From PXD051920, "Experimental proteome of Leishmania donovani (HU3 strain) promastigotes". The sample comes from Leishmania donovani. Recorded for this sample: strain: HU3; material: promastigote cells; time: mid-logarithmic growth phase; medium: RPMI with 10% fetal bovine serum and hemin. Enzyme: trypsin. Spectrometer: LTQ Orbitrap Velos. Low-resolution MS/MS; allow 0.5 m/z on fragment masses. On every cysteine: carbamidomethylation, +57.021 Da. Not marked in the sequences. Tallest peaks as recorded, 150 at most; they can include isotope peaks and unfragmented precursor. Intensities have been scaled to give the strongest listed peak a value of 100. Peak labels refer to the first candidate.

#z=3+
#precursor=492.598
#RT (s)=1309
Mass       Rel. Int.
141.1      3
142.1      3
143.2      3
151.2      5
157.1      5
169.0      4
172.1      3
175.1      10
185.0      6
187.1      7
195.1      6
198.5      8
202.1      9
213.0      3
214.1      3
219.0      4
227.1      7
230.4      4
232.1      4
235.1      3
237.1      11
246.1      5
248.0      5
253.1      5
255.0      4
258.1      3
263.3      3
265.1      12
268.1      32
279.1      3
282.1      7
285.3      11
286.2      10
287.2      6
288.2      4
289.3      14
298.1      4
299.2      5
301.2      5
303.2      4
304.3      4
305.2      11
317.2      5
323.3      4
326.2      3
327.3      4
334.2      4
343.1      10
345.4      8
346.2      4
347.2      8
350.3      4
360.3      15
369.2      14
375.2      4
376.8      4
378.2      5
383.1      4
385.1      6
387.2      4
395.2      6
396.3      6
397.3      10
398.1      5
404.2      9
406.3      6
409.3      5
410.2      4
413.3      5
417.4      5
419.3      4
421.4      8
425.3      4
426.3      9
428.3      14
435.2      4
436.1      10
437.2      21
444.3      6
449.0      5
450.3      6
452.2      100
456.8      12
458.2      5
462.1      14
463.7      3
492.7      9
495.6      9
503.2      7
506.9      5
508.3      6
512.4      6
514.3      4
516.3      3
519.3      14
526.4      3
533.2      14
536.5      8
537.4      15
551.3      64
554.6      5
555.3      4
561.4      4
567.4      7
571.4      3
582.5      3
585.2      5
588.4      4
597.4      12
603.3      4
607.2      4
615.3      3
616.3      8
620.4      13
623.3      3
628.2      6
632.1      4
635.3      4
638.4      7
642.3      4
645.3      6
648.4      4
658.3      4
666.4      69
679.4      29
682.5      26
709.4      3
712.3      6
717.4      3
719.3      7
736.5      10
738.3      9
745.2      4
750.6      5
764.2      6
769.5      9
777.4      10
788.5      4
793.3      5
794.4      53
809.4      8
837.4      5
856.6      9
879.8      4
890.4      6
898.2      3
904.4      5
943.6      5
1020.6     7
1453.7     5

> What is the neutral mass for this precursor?
M = (m/z − 1.00728) × 3 = 1474.772 Da.

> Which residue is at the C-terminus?
Arginine, symbol R.

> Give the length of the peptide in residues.
The peptide has 12 residues.

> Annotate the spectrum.
ion	m/z
y1 +R	175.1
y2 +N	289.3
y3 +Y	452.2
y4 +V	551.3
y5 +D	666.4
y6 +Q	794.4
y7^2+ +Q	462.1
b2 +KR	285.3
b6	682.5
y5-H2O	648.4
y6-NH3	777.4
b5-H2O	536.5
b5-NH3	537.4

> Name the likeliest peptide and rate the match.
KRPATQQDVYNR [0.99]

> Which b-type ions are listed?
b2 and b6.

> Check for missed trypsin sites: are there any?
1 missed, following K1.

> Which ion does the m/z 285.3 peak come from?
m/z 285.3 is labelled b2, which refers to the first 2 residues (KR), charge 1+.